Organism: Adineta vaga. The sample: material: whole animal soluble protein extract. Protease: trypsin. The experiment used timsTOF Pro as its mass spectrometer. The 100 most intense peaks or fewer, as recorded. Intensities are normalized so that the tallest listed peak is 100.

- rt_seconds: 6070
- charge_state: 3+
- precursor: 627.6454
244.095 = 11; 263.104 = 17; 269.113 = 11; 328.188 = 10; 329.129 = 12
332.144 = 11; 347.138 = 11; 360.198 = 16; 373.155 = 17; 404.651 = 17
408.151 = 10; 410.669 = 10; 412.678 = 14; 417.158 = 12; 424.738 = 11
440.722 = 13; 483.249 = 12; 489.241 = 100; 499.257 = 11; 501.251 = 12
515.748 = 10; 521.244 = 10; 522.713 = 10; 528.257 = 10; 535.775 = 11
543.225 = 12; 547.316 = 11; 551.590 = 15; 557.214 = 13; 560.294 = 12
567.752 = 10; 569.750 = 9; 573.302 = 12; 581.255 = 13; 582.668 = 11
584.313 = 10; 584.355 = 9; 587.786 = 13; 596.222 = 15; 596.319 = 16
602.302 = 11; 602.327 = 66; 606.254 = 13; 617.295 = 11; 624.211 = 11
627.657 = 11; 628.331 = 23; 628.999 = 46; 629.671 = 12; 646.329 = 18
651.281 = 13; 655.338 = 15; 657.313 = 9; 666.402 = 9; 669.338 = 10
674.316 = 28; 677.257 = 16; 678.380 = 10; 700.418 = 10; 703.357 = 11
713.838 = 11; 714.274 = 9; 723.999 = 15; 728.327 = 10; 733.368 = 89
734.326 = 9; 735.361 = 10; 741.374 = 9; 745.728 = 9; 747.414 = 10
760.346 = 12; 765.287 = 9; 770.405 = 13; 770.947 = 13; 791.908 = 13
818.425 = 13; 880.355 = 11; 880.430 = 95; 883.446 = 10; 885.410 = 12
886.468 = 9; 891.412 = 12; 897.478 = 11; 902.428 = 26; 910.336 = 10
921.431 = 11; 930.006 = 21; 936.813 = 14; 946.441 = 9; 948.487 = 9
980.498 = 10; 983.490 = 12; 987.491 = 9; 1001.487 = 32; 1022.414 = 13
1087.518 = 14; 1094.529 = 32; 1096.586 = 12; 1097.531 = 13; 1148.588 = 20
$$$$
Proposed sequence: DVMTNLIDVFMLEANR (0.99)
PTMs: none
Calculated monoisotopic mass: 1879.9172 Da
Error: -1.5 ppm
Intensity explained: 38%
Cleavages seen: 9 of 15
Marked peaks: 489.241 -> y4, 880.430 -> y7, 733.368 -> y6, 602.327 -> y5, 1094.529 -> y9, 1001.487 -> b9, 674.316 -> b6, 902.428 -> b8, 1148.588 -> b10, 360.198 -> y3, 440.722 -> y7++, 983.490 -> b9-H2O, 329.129 -> internal MTN-H2O, 543.225 -> b5-H2O, 885.410 -> b8-NH3, 347.138 -> internal MTN, 883.446 -> y15++, 521.244 -> internal FMLE, 328.188 -> internal IDV, 584.313 -> y5-H2O